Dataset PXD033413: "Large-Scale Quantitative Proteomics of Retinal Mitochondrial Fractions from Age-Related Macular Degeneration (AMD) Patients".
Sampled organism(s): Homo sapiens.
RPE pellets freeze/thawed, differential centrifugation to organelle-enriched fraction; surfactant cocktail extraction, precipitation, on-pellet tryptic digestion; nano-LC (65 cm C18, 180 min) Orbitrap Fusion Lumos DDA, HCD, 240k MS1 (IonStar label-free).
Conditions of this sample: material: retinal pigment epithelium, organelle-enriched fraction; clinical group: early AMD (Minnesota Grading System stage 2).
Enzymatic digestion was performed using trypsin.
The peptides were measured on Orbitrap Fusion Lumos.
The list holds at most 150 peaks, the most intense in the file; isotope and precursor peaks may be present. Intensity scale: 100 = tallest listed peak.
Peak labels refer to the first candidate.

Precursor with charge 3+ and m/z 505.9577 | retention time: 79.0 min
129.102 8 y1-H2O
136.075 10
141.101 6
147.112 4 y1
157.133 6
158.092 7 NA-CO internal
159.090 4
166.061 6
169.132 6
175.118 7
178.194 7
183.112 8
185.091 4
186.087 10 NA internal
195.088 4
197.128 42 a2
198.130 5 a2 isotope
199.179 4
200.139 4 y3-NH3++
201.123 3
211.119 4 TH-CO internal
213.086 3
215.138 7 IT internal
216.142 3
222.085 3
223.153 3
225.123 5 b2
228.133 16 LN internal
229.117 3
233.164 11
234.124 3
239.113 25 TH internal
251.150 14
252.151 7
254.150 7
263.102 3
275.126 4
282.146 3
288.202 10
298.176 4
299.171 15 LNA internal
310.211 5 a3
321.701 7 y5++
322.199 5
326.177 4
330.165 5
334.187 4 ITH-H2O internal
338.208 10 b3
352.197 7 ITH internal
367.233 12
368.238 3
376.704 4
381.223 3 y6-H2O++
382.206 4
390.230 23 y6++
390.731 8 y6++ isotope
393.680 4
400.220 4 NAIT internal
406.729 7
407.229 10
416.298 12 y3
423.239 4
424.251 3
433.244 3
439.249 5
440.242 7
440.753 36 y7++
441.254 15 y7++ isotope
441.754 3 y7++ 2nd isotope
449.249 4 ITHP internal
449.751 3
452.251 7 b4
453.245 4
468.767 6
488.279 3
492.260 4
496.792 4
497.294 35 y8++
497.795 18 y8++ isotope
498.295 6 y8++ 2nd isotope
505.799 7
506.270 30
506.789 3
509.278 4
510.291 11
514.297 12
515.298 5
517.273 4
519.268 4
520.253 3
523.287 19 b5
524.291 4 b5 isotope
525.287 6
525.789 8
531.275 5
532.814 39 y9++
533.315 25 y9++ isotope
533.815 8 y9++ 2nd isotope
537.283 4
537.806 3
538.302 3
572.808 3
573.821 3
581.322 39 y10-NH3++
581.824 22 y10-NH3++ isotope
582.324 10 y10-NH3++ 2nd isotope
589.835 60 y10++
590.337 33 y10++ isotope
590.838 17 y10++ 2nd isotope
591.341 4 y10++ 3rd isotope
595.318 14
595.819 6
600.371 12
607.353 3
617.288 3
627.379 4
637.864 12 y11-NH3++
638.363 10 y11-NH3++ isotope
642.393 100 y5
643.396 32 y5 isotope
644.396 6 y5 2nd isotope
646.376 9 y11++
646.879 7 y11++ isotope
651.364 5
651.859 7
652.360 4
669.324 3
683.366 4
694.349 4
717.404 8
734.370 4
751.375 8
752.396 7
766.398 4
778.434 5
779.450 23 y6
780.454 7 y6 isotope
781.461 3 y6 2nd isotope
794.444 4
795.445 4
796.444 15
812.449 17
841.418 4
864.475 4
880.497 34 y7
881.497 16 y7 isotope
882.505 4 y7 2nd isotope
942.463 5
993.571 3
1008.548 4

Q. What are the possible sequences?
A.
1. [-17.0265]-QLLNAITHPEIRK (confidence 99%)

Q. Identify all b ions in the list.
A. b2, b3, b4 and b5.

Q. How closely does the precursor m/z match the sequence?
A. The calculated m/z comes out at 505.9596, for an error of -3.7 ppm.

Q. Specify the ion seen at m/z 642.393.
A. The ion y5 accounts for m/z 642.393: the last 5 residues (PEIRK), charge 1+.

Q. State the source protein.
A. Dephospho-CoA kinase domain-containing protein (DCAKD, Q8WVC6), residues 81 to 93.